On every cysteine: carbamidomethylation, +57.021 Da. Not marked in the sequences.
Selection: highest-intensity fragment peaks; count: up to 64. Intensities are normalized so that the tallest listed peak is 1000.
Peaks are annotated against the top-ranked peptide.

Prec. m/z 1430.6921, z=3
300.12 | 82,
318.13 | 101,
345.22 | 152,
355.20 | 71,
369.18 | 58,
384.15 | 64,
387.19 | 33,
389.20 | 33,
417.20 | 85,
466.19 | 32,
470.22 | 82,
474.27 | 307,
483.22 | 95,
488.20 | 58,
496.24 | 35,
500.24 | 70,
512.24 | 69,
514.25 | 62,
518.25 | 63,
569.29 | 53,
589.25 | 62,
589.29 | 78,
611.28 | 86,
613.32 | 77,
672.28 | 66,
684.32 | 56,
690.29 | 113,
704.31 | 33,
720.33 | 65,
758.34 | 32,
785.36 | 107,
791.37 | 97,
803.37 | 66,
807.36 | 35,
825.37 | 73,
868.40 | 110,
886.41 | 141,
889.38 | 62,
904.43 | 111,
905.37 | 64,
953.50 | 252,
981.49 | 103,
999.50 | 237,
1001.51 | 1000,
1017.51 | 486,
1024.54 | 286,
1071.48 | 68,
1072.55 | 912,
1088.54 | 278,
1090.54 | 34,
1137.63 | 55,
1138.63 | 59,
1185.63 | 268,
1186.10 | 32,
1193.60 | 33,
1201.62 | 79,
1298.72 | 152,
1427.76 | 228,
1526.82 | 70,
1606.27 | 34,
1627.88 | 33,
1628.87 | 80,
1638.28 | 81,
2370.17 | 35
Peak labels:
b3-H2O: 300.12
b3: 318.13
y3: 345.22
internal PGDN: 384.15
y7-H2O^2: 387.19
a4: 389.20
b4: 417.20
y4: 474.27
internal PGDNV: 483.22
b5-H2O: 500.24
internal PEGVE: 512.24
b5: 518.25
y5: 589.29
internal PGDNVQ: 611.28
b7-H2O: 672.28
b7: 690.29
y6: 720.33
b8-H2O: 785.36
y7: 791.37
b8: 803.37
b9-H2O: 886.41
b9: 904.43
b10-H2O: 999.50
y9: 1001.51
b10: 1017.51
y10: 1072.55
y11: 1185.63
y12: 1298.72
y13: 1427.76
y14: 1526.82
y15: 1627.88
ID: TTDVTGDITLPEGVEMVM[Oxidation]PGDNVQM[Oxidation]TVELIAPIAMDEGLR - 0.35 / TTDVTGDITLPEGVEM[Oxidation]VMPGDNVQM[Oxidation]TVELIAPIAMDEGLR - 0.30 / TTDVTGDITLPEGVEM[Oxidation]VM[Oxidation]PGDNVQMTVELIAPIAMDEGLR - 0.20
Organism: Aliivibrio salmonicida
Precursor neutral mass: 4289.054 Da

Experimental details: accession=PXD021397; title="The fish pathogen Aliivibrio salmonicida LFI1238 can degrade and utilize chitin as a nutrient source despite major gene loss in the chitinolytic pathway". Biological source: Aliivibrio salmonicida LFI1238. Recorded for this sample: strain: LFI1238; medium: minimal medium with 1% beta-chitin as sole carbon source; time: mid-exponential phase. Proteolysis: trypsin. Instrument = Q Exactive; fragmentation = HCD.